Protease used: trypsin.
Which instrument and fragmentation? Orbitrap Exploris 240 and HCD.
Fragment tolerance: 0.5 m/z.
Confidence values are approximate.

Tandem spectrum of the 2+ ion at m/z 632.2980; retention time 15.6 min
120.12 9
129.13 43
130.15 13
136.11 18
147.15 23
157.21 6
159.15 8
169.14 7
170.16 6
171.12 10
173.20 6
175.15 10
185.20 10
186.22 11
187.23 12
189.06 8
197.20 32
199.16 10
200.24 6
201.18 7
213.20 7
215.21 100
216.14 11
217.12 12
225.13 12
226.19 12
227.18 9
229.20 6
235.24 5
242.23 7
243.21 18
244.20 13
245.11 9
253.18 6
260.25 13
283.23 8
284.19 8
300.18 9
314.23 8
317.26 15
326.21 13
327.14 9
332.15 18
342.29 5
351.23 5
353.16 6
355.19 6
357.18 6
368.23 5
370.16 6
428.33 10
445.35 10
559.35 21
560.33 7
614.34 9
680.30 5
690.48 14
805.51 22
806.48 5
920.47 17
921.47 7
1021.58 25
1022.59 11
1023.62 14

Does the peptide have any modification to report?
No modifications to list.

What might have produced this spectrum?
EITDDMNQGLK (prob. 99%)

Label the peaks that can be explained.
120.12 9 ?
129.13 43 y1-H2O
130.15 13 ?
136.11 18 ?
147.15 23 y1
157.21 6 ?
159.15 8 ?
169.14 7 ?
170.16 6 ?
171.12 10 ?
173.20 6 ?
175.15 10 ?
185.20 10 ?
186.22 11 ?
187.23 12 ?
189.06 8 ?
197.20 32 ?
199.16 10 ?
200.24 6 ?
201.18 7 ?
213.20 7 ?
215.21 100 a2
216.14 11 ?
217.12 12 ?
225.13 12 b2-H2O
226.19 12 ?
227.18 9 ?
229.20 6 ?
235.24 5 ?
242.23 7 y2-H2O
243.21 18 b2
244.20 13 ?
245.11 9 ?
253.18 6 ?
260.25 13 y2
283.23 8 ?
284.19 8 ?
300.18 9 y3-NH3
314.23 8 ?
317.26 15 y3
326.21 13 b3-H2O
327.14 9 ?
332.15 18 ?
342.29 5 ?
351.23 5 ?
353.16 6 ?
355.19 6 ?
357.18 6 ?
368.23 5 ?
370.16 6 ?
428.33 10 y4-NH3
445.35 10 y4
559.35 21 y5
560.33 7 y5 M+1
614.34 9 ?
680.30 5 ?
690.48 14 y6
805.51 22 y7
806.48 5 y7 M+1
920.47 17 y8
921.47 7 y8 M+1
1021.58 25 y9
1022.59 11 y9 M+1
1023.62 14 ?

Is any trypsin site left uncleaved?
No missed cleavages.